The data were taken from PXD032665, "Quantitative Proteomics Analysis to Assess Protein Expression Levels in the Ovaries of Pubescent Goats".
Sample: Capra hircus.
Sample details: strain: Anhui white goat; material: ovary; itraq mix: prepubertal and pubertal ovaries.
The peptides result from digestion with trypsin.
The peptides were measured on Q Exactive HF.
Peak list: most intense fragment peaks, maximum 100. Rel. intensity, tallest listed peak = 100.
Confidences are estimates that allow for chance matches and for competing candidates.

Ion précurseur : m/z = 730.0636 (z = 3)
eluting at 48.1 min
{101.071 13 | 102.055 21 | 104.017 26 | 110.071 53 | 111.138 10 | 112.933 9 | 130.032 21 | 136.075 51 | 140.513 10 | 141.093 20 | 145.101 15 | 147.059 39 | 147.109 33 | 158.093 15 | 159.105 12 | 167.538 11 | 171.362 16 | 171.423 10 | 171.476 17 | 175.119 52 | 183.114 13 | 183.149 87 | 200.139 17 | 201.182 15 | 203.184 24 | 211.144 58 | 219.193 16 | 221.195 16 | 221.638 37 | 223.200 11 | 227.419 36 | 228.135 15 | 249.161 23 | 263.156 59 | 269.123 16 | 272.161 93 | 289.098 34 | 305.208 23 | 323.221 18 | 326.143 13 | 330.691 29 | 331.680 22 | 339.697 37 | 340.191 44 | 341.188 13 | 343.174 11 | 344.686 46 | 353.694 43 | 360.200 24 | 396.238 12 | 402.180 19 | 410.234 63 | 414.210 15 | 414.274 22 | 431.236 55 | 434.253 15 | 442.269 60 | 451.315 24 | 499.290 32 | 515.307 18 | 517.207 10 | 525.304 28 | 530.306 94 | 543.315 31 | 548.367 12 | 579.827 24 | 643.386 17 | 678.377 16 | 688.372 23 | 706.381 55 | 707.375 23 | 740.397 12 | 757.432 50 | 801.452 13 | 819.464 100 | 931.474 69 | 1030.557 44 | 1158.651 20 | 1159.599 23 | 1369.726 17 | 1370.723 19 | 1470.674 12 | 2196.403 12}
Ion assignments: 175.119 -> y1; 360.200 -> y3; 431.236 -> y4; 530.306 -> y5; 643.386 -> y6; 757.432 -> y7; 931.474 -> y8; 1030.557 -> y9; 1159.599 -> y10; 1369.726 -> y12; 442.269 -> b1; 221.638 -> b1 2+; 543.315 -> b2; 272.161 -> b2 2+; 706.381 -> b3; 353.694 -> b3 2+; 819.464 -> b4; 410.234 -> b4 2+; 515.307 -> b6 2+; 1158.651 -> b7; 579.827 -> b7 2+; 158.093 -> y1-NH3; 343.174 -> y3-NH3; 414.210 -> y4-NH3; 740.397 -> y7-NH3; 525.304 -> b2-H2O; 263.156 -> b2-H2O 2+; 688.372 -> b3-H2O; 344.686 -> b3-H2O 2+; 801.452 -> b4-H2O; 707.375 -> b9-H2O 2+; 414.274 -> a1; 678.377 -> a3; 183.149 -> int. LP-CO; 200.139 -> int. NI-CO; 211.144 -> int. LP; 228.135 -> int. NI; 289.098 -> int. C(+71.04)N; 402.180 -> int. C(+71.04)NI; 517.207 -> int. EVC(+71.04)N; 101.071 -> imm. Q; 102.055 -> imm. E; 110.071 -> imm. H; 136.075 -> imm. Y; 1370.723 -> y12 13C
Rank 1: (+304.21)-HTYLPLEVC(+71.04)NIVAGQR - highly likely
Modified residues: an iTRAQ 8-plex tag on the N-terminus and propionamide on C9
Formula: C90[13C]7H158N27[15N]O27S
Mass error: -4.0 ppm
Bonds covered: 13 of 15
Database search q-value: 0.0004